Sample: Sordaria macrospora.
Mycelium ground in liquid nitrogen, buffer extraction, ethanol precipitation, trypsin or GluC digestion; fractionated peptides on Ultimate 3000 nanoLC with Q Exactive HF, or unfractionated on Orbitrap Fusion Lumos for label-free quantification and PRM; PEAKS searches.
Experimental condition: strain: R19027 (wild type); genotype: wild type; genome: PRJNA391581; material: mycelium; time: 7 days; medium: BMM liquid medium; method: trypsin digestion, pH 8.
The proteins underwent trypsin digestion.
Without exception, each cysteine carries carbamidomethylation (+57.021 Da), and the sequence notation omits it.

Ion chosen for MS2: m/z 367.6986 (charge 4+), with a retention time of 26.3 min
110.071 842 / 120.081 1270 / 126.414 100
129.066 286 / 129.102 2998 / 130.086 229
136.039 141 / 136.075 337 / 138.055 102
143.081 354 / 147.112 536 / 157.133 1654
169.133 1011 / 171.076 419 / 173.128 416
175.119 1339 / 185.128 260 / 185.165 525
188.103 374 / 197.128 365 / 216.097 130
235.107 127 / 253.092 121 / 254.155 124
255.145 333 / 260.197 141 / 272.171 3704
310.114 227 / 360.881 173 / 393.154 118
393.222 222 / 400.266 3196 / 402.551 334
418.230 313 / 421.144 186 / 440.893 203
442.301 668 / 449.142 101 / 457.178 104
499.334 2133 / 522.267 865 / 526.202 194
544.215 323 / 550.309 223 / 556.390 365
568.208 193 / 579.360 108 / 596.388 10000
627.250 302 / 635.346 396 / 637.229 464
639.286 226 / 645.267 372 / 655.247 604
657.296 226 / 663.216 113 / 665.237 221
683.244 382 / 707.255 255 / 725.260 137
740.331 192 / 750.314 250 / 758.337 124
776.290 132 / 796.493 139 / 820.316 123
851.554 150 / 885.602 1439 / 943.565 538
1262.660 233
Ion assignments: H immonium = 110.071 | F immonium = 120.081 | internal-PV-CO = 169.133 | y1 = 175.119 | a2 = 188.103 | internal-PV = 197.128 | b2 = 216.097 | internal-FS = 235.107 | internal-DH = 253.092 | y2-NH3 = 255.145 | y2 = 272.171 | internal-GDH = 310.114 | y9+++ = 360.881 | y3 = 400.266 | y11+++ = 418.230 | internal-GDHF = 457.178 | y4 = 499.334 | y5-NH3 = 579.360 | y5 = 596.388 | b6-NH3 = 655.247 | y8 = 943.565
Best candidate: NTGDHFSIPVKPR, high
PTMs: none | Formula: C65H102N20O19 | Bonds covered: 8 of 12 | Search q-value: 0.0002 | Specificity: one end was not made by the enzyme | Residues whose order the peaks leave open: N1-T2, G3-D4, F6-I8